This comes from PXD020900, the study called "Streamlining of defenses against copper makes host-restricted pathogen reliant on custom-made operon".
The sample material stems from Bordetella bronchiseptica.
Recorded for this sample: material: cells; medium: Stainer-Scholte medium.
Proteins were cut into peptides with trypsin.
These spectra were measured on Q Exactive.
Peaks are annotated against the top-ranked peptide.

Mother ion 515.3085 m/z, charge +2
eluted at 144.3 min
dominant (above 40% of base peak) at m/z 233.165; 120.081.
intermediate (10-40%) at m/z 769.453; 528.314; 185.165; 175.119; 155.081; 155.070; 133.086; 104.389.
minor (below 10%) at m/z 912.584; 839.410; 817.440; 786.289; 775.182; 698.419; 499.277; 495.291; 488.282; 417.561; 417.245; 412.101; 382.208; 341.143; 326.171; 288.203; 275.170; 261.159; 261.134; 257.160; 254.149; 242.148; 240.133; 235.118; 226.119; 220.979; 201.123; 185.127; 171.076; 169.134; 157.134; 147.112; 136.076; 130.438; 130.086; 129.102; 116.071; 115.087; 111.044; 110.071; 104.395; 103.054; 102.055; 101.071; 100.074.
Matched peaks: {"147.112": "y_1+", "275.170": "y_2+", "528.314": "y_5+", "698.419": "y_7+", "769.453": "y_8+", "261.159": "b_2+", "129.102": "y_1-H2O+", "130.086": "y_1-NH3+", "257.160": "y_2-H2O+", "233.165": "a_2+", "155.081": "internal PG", "157.134": "internal LA-CO", "185.127": "internal LA", "242.148": "internal LAG", "254.149": "internal PGV", "382.208": "internal PGVQ", "101.071": "imm(Q)", "120.081": "imm(F)"}
Plausible peptides: {"FLAGLPGVQK": "99%"}
PTMs: none
Calculated mass: 1028.6019 Da
Mass error: +0.6 ppm
Share of listed intensity explained: 58%
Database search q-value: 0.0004
Protein's organism: Bordetella bronchiseptica
Precursor neutral mass: 1028.602 Da
Order not shown by the fragments: F1-L2, G4-L5, P6-V8